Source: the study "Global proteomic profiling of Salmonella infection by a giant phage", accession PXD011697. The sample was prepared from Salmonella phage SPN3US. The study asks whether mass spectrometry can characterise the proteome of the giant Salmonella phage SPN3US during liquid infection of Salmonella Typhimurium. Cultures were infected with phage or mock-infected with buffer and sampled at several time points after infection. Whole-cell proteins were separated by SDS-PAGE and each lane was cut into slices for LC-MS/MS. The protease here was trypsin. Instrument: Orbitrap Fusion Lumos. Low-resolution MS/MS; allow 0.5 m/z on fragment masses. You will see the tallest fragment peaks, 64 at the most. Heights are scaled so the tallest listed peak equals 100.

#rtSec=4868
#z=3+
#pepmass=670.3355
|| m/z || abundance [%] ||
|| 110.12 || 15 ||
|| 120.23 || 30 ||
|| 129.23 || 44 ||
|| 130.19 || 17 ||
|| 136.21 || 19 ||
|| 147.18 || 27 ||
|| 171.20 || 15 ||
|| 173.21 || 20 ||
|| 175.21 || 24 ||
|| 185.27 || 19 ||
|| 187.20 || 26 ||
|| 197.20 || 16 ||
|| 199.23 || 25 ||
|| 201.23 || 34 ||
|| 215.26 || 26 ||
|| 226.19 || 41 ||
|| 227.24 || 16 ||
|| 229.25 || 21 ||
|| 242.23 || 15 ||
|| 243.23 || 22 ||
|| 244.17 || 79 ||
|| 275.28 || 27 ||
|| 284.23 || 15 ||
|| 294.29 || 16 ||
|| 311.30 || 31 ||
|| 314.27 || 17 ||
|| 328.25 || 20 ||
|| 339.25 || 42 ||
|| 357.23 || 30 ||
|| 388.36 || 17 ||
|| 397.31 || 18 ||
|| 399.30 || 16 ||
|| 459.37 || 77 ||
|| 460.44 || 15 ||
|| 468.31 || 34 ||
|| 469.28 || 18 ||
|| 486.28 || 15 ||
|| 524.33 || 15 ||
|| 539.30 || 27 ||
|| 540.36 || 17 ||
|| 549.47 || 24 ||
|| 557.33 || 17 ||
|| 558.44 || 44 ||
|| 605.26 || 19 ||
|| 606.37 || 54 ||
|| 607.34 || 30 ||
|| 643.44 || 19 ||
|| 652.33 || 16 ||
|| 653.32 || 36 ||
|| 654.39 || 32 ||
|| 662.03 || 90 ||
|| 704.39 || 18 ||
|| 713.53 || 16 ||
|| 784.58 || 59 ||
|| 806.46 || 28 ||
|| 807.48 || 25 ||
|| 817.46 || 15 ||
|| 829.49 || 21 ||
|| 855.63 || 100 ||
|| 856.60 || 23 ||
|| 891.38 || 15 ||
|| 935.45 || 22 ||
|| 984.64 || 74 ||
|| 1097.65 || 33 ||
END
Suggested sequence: KPTATMADC(cam)VQSLFGQVR (confidence 0.90)
Modified residues: carbamidomethylation on C9 | Elemental formula: C85H141N25O27S2 | Calculated mass: 2007.9870 Da | Error: -1.2 ppm | Matched intensity: 15% | Bond coverage: 4 of 17 | Taxon: Salmonella phage | Precursor neutral mass: 2007.985 Da
Peak identities: {"120.23": "immonium F", "175.21": "y1", "226.19": "b2", "459.37": "y4", "460.44": "y4 M+1", "606.37": "y5", "806.46": "y7 or y14^2+"}